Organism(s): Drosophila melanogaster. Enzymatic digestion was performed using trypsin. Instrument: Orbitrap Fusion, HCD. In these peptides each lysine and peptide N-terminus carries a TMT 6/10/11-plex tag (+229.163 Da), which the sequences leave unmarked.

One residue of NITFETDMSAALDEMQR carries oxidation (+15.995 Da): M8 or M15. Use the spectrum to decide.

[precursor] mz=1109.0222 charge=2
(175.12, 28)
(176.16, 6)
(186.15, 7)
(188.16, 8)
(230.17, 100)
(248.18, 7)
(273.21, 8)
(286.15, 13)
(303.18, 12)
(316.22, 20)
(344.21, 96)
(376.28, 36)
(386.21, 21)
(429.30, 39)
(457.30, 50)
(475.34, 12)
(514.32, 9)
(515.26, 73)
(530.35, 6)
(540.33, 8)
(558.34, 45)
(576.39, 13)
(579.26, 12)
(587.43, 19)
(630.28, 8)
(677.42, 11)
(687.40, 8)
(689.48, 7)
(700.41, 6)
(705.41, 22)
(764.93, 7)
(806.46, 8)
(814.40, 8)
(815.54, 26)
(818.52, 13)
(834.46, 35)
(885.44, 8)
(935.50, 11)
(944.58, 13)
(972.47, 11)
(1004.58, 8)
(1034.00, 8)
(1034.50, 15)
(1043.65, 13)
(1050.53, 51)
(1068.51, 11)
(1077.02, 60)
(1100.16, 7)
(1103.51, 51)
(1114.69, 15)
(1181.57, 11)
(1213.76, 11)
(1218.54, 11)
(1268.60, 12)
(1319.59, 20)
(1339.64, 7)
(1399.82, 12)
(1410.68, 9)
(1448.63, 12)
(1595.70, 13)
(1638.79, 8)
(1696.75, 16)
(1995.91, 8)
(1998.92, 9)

The site is M15, that is, NITFETDMSAALDEM(+15.99)QR. Putting the modification on M15 matches y4 at 579.26, b8 at 1181.57 and b9 at 1268.60; putting it on M8 does not.

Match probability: 0.99
Peak labels:
  175.12 y1
  230.17 whole tag
  286.15 y2-NH3
  303.18 y2
  316.22 a1
  344.21 b1
  386.21 y3-CH4SO
  429.30 a2
  457.30 b2
  515.26 y4-CH4SO
  530.35 a3
  540.33 b3-H2O
  558.34 b3
  579.26 y4
  630.28 y5-CH4SO
  677.42 a4
  687.40 b4-H2O
  705.41 b4
  806.46 a5
  814.40 y7-CH4SO
  834.46 b5
  885.44 y8-CH4SO
  935.50 b6
  972.47 y9-CH4SO
  1050.53 b7
  1077.02 precursor-CH4SO²⁺
  1103.51 y10-CH4SO
  1181.57 b8
  1218.54 y11-CH4SO
  1268.60 b9
  1319.59 y12-CH4SO
  1339.64 b10
  1410.68 b11
  1448.63 y13-CH4SO
  1595.70 y14-CH4SO
  1638.79 b13
  1696.75 y15-CH4SO
Looks chimeric with: KIDEVAVADELTVK/2 at m/z 1109.16, with y1 376.28, y2 475.34, y3 576.39, y4 689.48, b3 815.54, y5 818.52, b4 944.58, y7 1004.58, b5 1043.65, b6 1114.69, b7 1213.76, b9 1399.82